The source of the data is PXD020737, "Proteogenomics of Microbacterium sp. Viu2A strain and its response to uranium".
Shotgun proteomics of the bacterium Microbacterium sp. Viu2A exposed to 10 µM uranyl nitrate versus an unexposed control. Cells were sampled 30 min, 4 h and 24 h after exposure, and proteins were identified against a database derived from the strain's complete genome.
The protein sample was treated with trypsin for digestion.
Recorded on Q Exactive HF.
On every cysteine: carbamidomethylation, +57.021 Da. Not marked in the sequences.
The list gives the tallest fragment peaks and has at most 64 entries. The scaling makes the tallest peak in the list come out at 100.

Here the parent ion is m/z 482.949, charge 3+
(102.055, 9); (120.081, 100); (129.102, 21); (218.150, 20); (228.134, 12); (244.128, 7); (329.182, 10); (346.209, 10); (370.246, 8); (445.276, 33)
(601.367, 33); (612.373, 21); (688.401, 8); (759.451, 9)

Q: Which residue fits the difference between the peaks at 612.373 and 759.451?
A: Difference 147.078, in line with phenylalanine (F) (residue mass 147.068).

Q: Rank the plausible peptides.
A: KLQIEFSGVVQAK (confidence 0.99)

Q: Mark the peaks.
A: 102.055: imm E, 120.081: imm F, 129.102: y1-H2O, 218.150: y2, 228.134: VQ internal, 244.128: SGV internal, 329.182: y3-NH3, 346.209: y3, 370.246: b3, 445.276: y4, 601.367: y6, 612.373: b5, 688.401: y7, 759.451: b6

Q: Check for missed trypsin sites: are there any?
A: 1; cleavage was missed after K1.

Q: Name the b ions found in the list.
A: b3, b5 and b6.